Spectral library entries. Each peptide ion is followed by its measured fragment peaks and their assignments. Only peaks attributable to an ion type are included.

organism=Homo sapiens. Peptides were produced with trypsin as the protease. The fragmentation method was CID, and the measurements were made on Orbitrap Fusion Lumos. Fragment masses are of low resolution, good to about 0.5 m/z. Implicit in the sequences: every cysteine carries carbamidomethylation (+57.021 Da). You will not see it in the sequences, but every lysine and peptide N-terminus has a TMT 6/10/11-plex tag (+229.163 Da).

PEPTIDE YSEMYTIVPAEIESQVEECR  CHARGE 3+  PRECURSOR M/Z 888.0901
335.14 79 y2
464.23 176 y3
559.23 85 b7^2
593.19 209 y4
609.43 62 b3
692.28 175 y5
714.98 92 y12-H2O^2
723.79 356 y12^2
740.25 60 b4
773.44 131 y13^2
820.29 114 y6
907.41 187 y7
986.39 127 b6-H2O
1004.41 144 b6
1019.34 55 y8-NH3
1035.59 461 b16^2
1117.54 333 b7
1118.54 100 b7 M+1
1149.42 56 y9
1164.60 56 b18^2
1216.58 999 b8
1217.65 282 b8 M+1
1446.63 305 y12
1447.60 74 y12 M+1
Conf.: firm, 99%

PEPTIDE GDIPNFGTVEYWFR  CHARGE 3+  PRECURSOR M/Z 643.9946
322.18 171 y2
450.20 134 y6^2
465.77 127 b7^2
507.38 152 b8-H2O^2
508.26 184 y3
515.31 345 b3
556.84 999 b9-H2O^2
565.74 270 b9^2
602.92 132 y9^2
630.38 411 b10^2
638.05 404 p-H2O^3
671.36 378 y4
708.45 144 y11^2 or b5-H2O
711.83 257 b11^2
726.41 390 b5
800.34 792 y5
801.40 121 y5 M+1
804.89 409 b12^2
873.54 173 b6
899.52 244 y6
Conf.: firm, 99%

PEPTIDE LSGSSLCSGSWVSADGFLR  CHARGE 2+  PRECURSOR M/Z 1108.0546
343.22 83 b1
430.30 75 b2
492.33 999 y4
493.26 417 y4 M+1
574.35 110 b4
661.36 150 b5
746.46 79 a6
756.32 94 b6-H2O
765.38 305 y7
774.45 127 b6
864.55 110 y8
934.53 197 b7
1021.56 171 b8
1022.59 102 b8 M+1
1050.62 135 y9
1051.64 98 y9 M+1
1078.56 97 b9
1079.53 84 b9 M+1
1137.51 124 y10
1165.59 151 b10
1194.72 105 y11
1281.58 135 y12
1333.59 84 b11-H2O
1351.63 134 b11
1441.69 115 y13
1450.72 212 b12
1706.82 100 b15-NH3
1723.80 447 b15
Conf.: firm, 99%

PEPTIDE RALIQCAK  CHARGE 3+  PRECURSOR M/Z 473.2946
368.17 65 y4^2
376.27 999 y1
386.15 283 b1
406.39 177 b5^2
430.30 97 y2-NH3
447.31 856 y2
457.31 81 b2
467.50 309 p-H2O^3
481.24 181 y6^2
486.34 59 b6^2
521.90 86 b7^2
553.41 220 b3-NH3
570.42 108 b3
607.34 328 y3
735.34 75 y4
811.56 57 b5
Conf.: firm, 99%